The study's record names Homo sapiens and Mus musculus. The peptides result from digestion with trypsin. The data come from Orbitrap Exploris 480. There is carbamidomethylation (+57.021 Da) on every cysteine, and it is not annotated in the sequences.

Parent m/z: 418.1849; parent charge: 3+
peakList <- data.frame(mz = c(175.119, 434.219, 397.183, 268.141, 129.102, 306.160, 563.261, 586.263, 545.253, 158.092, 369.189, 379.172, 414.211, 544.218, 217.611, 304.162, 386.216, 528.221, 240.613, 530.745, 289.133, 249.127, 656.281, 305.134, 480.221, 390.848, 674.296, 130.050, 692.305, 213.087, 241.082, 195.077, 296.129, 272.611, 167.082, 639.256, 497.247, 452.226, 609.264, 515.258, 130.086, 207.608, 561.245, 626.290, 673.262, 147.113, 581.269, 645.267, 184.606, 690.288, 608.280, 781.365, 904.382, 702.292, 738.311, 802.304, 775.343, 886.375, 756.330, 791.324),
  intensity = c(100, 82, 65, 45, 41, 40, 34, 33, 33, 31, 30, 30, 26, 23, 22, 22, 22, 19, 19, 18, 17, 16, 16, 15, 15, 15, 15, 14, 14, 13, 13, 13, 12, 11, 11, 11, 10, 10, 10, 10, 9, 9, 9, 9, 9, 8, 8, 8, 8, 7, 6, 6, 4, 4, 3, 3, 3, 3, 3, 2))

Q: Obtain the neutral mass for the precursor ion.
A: 1251.533 Da, where the mass equals 3 times (m/z − 1.00728).

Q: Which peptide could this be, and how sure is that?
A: QREM(ox)EEQMR
Assignment confidence: 99%

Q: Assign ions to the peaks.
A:
158.092 → y1-NH3
175.119 → y1
207.608 → b3(2+)
217.611 → y3(2+)
268.141 → b2-NH3
272.611 → b4-NH3(2+)
289.133 → y2-NH3
306.160 → y2
386.216 → a3
397.183 → b3-NH3
414.211 → b3
434.219 → y3
497.247 → b4-CH4SO
544.218 → b4-NH3
545.253 → y4-H2O
561.245 → b4
563.261 → y4
626.290 → b5-CH4SO
673.262 → b5-NH3
674.296 → y5-H2O
690.288 → b5
692.305 → y5
775.343 → y6-CH4SO
802.304 → b6-NH3
904.382 → y7-CH4SO

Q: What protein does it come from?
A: Splicing factor, proline- and glutamine-rich (SFPQ, P23246, Homo sapiens), residues 582 to 590; it is shared, with other genes numbering 1.

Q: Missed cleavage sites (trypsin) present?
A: 1 missed: after R2.

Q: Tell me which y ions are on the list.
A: y1, y2, y3, y4 and y5.

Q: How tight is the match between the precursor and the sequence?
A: By calculation the m/z is 418.1851, which means an error of -0.6 ppm.